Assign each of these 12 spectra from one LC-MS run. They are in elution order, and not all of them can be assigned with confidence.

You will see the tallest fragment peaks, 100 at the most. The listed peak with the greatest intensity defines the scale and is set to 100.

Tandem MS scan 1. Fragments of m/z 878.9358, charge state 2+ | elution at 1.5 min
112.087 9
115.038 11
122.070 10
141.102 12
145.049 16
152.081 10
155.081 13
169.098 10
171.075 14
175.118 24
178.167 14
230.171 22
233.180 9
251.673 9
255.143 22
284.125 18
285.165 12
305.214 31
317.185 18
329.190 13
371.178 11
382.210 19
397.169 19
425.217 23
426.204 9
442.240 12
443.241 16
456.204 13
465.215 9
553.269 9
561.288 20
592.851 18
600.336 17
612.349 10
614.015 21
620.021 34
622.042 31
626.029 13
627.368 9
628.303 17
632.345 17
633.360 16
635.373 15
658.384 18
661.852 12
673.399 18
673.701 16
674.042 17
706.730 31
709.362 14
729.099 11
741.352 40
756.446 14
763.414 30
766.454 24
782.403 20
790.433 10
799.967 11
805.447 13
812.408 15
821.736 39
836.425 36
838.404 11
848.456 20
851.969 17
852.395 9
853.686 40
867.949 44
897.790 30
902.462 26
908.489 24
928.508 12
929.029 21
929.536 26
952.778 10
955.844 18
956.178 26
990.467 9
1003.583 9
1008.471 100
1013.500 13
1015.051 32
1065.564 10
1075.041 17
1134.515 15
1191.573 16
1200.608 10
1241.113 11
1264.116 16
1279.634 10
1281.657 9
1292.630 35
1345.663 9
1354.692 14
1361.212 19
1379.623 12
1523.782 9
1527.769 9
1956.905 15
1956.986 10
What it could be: no peptide assigned

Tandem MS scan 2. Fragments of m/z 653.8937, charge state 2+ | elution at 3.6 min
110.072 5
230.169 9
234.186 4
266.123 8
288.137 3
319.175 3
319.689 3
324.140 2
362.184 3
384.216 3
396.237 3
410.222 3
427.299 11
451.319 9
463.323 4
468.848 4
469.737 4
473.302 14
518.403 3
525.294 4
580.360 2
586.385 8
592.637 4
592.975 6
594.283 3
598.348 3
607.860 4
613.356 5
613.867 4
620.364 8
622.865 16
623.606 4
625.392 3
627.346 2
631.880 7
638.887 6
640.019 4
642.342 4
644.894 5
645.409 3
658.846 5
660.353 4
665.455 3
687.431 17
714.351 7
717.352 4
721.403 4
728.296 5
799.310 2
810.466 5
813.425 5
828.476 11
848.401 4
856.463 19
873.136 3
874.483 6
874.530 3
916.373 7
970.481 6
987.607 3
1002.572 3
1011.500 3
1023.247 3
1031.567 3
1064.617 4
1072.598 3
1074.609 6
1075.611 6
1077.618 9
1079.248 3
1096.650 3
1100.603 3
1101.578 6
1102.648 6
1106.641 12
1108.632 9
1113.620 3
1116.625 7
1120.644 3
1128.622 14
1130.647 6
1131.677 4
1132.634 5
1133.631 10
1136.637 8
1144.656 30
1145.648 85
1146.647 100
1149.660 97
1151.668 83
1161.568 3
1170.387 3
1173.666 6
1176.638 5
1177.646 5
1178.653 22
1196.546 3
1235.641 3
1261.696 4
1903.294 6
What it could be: unidentified

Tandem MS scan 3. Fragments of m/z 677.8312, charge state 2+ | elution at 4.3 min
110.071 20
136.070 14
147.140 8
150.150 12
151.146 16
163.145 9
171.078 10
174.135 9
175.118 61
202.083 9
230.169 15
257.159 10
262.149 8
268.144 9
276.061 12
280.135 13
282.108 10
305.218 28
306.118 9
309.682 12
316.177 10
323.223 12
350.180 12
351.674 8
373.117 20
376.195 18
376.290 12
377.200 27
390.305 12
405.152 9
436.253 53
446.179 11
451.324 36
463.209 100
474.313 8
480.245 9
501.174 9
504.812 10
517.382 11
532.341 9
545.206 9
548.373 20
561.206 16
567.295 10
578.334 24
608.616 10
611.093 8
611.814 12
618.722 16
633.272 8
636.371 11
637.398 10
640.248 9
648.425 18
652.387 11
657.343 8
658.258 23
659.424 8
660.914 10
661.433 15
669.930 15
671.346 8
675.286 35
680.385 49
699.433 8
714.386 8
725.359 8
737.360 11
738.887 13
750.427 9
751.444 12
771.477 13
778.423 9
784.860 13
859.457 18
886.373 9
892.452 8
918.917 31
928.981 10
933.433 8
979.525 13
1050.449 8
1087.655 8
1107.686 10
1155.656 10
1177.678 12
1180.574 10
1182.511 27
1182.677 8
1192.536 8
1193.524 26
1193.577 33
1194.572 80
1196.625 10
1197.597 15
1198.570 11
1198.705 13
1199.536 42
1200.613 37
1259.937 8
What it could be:
  (tmtpro)-MMIPDC(cam)QR 0.40
Identified fragments:
| m/z | ion |
|---|---|
| 175.118 | y1+ |
| 373.117 | int PDC(cam) |
| 436.253 | b1+ |
| 446.179 | y3-NH3+ |
| 463.209 | y3+ |
| 501.174 | int PDC(cam)Q |
| 561.206 | y4-NH3+ |
| 567.295 | b2+ |
| 652.387 | a3+ |
| 658.258 | y5-NH3+ |
| 675.286 | y5+ |
| 680.385 | b3+ |
| 892.452 | b5+ |

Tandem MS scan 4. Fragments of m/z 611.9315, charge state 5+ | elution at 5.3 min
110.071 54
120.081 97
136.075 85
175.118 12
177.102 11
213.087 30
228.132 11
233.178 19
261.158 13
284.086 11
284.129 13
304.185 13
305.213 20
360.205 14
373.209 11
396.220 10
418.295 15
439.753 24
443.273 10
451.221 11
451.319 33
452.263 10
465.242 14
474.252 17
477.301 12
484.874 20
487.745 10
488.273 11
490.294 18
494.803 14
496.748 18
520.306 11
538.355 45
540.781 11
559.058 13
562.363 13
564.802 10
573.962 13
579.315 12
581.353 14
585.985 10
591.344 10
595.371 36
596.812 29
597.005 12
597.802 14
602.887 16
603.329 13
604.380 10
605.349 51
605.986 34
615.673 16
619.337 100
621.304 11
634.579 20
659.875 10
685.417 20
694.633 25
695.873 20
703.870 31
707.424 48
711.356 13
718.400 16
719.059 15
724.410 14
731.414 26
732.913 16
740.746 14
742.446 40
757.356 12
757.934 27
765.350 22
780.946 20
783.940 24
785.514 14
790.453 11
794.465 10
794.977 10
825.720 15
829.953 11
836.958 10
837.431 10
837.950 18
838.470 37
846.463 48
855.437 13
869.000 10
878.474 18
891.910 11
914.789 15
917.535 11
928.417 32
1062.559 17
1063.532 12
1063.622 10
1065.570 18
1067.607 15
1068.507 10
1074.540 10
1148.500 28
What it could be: none found

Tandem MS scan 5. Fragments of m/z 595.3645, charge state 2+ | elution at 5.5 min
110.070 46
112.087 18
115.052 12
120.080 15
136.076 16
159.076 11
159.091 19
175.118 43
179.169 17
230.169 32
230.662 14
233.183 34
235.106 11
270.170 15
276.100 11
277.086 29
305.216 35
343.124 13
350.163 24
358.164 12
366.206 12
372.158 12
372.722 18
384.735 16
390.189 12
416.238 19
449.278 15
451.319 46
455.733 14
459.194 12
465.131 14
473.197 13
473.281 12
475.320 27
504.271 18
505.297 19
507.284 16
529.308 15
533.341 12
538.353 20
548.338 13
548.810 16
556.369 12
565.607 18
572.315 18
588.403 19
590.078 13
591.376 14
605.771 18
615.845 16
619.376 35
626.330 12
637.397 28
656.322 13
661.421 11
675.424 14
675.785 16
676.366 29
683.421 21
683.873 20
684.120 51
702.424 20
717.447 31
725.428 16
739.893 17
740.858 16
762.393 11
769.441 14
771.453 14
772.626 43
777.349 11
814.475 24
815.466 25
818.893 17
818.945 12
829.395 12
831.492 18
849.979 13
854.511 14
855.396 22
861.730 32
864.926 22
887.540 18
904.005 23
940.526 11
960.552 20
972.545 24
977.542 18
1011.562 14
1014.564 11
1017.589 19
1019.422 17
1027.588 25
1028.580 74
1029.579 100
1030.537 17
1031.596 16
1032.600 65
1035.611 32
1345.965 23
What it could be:
  (tmtpro)-AVLENALR 0.75
Identified fragments:
| m/z | ion |
|---|---|
| 112.087 | immonium R-NH3 |
| 175.118 | y1+ |
| 305.216 | cleaved tag |
| 473.281 | y4+ |
| 475.320 | b2+ |
| 588.403 | b3+ |
| 717.447 | b4+ |
| 814.475 | y7+ |
| 831.492 | b5+ |

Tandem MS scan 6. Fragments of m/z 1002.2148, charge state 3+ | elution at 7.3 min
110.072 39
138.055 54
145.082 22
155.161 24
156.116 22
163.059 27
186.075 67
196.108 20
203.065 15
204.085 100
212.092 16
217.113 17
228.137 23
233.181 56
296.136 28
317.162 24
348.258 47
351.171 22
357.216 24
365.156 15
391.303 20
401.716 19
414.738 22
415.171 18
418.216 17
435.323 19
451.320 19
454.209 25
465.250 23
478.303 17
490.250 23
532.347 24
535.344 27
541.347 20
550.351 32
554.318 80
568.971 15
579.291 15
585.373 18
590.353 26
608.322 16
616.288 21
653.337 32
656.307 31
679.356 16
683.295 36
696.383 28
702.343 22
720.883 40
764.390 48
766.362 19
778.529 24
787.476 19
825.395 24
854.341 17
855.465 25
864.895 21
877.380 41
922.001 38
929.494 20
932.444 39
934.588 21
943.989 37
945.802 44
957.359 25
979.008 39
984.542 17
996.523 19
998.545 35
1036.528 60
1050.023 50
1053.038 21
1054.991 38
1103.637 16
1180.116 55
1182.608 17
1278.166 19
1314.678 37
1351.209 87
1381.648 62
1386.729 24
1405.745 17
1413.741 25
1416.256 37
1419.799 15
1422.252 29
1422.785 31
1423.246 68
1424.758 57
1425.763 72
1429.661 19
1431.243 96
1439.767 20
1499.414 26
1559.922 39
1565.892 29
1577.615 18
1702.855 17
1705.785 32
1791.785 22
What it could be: no reliable match

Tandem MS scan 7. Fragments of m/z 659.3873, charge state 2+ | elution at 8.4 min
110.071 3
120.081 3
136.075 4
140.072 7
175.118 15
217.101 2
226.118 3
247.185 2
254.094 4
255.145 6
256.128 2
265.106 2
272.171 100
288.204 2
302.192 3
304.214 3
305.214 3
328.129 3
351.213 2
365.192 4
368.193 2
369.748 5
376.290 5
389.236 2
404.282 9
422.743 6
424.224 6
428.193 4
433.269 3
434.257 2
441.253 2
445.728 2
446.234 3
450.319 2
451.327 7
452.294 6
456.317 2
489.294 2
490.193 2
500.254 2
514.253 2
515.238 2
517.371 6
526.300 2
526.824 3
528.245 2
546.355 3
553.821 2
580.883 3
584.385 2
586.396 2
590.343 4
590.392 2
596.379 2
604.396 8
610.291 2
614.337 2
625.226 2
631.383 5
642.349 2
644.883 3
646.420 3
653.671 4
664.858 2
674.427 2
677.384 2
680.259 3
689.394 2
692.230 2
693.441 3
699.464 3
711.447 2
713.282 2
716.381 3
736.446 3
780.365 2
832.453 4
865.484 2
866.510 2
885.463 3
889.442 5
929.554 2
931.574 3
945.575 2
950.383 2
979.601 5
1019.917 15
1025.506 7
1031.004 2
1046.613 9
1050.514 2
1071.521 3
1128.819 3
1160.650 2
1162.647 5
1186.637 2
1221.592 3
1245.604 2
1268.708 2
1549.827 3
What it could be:
  (tmtpro)-VLSLVDDPR 0.55
Identified fragments:
| m/z | ion |
|---|---|
| 175.118 | y1+ |
| 255.145 | y2-NH3+ |
| 272.171 | y2+ |
| 305.214 | cleaved tag |
| 376.290 | a1+ |
| 404.282 | b1+ |
| 517.371 | b2+ |
| 604.396 | b3+ |
| 699.464 | b4-H2O+ |
| 931.574 | b6+ |
| 1046.613 | b7+ |

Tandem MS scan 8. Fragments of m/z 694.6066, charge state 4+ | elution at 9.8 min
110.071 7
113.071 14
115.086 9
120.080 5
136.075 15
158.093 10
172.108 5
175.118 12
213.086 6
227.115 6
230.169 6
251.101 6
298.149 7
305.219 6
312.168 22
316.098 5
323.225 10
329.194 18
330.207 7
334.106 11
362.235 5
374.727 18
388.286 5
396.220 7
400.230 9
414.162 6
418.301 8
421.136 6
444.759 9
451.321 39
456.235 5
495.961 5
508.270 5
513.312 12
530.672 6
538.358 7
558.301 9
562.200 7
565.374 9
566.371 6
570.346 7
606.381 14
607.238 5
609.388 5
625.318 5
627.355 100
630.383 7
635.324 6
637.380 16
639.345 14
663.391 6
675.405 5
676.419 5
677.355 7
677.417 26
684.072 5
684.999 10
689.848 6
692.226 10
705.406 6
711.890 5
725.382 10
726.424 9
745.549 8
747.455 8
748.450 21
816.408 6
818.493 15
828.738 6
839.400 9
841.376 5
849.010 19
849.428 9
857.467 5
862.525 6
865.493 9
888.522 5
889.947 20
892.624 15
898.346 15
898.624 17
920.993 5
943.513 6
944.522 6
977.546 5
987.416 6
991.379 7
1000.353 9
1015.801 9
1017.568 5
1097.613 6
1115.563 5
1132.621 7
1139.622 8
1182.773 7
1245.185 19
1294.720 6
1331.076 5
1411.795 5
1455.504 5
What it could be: unknown

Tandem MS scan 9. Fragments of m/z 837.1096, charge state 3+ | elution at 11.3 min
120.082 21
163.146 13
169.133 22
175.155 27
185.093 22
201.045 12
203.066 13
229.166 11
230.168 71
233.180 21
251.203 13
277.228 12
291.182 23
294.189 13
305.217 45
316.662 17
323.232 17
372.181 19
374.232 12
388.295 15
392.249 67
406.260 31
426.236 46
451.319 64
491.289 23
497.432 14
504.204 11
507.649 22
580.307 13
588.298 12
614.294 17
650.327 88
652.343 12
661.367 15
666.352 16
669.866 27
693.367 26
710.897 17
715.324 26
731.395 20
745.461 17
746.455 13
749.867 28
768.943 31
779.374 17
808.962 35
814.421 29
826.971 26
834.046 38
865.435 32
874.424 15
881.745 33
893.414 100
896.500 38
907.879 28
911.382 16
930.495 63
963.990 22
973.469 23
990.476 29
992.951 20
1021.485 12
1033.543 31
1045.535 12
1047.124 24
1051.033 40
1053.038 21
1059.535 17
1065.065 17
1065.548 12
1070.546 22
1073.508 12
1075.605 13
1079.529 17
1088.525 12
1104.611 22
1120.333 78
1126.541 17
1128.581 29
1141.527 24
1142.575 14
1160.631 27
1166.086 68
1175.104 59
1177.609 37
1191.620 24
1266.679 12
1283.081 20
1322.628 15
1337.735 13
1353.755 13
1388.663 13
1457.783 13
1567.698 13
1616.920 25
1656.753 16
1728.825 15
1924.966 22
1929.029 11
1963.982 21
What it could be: none found

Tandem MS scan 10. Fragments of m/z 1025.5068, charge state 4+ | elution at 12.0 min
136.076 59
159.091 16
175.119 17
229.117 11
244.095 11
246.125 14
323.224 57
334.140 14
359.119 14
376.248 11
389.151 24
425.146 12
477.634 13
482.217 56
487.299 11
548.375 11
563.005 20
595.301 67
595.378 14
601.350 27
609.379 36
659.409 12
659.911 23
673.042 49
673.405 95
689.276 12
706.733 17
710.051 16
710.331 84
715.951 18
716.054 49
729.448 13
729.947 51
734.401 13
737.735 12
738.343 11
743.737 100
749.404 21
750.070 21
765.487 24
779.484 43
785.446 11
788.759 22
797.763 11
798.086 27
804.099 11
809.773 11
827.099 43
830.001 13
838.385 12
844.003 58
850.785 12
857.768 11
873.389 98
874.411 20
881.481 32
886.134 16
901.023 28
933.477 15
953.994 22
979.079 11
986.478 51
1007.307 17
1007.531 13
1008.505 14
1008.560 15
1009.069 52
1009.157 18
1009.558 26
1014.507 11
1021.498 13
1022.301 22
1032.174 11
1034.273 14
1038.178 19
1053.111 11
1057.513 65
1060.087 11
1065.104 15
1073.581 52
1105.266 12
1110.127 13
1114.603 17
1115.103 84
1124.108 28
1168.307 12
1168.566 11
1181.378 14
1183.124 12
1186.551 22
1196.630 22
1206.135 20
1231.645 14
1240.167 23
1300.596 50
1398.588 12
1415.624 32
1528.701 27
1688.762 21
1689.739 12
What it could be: unidentified

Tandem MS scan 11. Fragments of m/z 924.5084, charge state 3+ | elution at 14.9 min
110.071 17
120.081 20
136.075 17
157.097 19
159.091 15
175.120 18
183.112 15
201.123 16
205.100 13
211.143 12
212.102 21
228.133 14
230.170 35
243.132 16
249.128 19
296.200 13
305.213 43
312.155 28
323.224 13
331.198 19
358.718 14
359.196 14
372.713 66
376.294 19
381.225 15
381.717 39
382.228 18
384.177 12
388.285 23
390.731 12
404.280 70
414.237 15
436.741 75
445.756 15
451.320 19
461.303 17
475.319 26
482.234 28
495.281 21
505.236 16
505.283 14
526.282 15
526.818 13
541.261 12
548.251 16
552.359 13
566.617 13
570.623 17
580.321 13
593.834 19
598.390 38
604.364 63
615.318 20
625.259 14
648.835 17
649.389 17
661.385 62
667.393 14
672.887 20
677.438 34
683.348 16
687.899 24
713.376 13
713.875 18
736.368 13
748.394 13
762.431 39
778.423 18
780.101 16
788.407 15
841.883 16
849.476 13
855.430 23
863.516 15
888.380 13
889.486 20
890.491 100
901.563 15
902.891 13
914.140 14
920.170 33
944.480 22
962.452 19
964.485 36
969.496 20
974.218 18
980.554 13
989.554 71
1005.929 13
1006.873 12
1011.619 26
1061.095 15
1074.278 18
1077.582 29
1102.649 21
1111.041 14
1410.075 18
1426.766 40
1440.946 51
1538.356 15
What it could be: no confident match

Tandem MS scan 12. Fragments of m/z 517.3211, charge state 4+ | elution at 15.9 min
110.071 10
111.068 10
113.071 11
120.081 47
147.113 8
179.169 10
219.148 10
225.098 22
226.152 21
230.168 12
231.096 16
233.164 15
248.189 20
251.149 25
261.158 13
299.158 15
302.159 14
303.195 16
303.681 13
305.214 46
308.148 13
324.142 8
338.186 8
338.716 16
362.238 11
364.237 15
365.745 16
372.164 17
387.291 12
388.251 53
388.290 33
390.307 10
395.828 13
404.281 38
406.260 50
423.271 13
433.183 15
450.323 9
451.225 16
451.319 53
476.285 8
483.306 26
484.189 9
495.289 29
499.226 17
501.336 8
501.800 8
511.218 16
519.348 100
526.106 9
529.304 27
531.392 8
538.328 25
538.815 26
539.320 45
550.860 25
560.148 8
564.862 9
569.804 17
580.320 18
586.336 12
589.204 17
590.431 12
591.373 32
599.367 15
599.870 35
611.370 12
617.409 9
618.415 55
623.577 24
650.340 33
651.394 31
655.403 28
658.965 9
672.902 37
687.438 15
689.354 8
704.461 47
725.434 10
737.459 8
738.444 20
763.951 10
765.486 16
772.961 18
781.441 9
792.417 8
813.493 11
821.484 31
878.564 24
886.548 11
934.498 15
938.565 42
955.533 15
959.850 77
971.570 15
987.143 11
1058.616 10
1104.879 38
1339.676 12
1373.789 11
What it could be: unassigned

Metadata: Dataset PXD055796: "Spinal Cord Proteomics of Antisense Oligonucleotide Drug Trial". Taxon: Homo sapiens. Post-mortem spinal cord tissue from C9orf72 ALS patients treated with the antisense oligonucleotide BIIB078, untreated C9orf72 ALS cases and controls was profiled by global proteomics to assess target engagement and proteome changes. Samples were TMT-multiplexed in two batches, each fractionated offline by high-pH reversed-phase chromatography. Experimental condition: run type: fraction series; material: spinal cord tissue; extract: high-pH reversed-phase peptide fraction; fraction: 86. Digested with trypsin. Spectra were acquired by HCD fragmentation; the instrument was Orbitrap Astral.